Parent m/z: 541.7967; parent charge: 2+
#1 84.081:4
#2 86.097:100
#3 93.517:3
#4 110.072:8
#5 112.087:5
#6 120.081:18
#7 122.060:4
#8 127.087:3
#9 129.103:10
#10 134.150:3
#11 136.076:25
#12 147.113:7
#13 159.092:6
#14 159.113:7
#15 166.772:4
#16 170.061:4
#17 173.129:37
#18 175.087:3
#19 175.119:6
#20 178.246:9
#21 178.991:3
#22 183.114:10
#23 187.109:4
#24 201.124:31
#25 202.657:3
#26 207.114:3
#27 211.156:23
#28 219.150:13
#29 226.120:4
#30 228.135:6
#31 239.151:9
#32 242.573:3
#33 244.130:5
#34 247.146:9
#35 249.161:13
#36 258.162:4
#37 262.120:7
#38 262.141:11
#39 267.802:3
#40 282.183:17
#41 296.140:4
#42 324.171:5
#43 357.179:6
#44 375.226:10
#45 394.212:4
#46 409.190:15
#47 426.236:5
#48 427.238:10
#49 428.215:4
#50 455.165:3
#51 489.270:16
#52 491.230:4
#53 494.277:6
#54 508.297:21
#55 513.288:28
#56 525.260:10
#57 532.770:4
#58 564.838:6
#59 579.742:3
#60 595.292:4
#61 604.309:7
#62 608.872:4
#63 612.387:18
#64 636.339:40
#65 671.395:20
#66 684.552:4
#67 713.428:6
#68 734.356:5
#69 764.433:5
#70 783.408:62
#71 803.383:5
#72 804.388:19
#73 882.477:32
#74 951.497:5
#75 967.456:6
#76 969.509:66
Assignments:
147.113	y1
262.141	y2
375.226	y3
489.270	y4
636.339	y5
783.408	y6
882.477	y7
969.509	y8
201.124	b2
129.103	y1-H2O
244.130	y2-H2O
951.497	y8-H2O
183.114	b2-H2O
282.183	b3-H2O
173.129	a2
159.113	internal SV-CO
187.109	internal SV
219.150	internal VF-CO
228.135	internal NI
247.146	internal VF
262.120	internal FN
394.212	internal VFF
409.190	internal FFN
84.081	immonium K-NH3
86.097	immonium L/I
120.081	immonium F
Peptide: ISVFFNIDK (firm)
Mods: none
Molecular formula: C52H79N11O14
Error: -1.8 ppm
Matched intensity: 59%
Cleavages seen: 8 of 8
Peptide ends: one end was not made by the enzyme
Order not fixed by the main ion series: none

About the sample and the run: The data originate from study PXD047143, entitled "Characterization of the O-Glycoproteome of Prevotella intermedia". The sample was sourced from Prevotella intermedia ATCC 25611 = DSM 20706. Sample details: strain: ATCC 25611. The proteins had been digested by trypsin. The mass spectrometer was Orbitrap Fusion Lumos.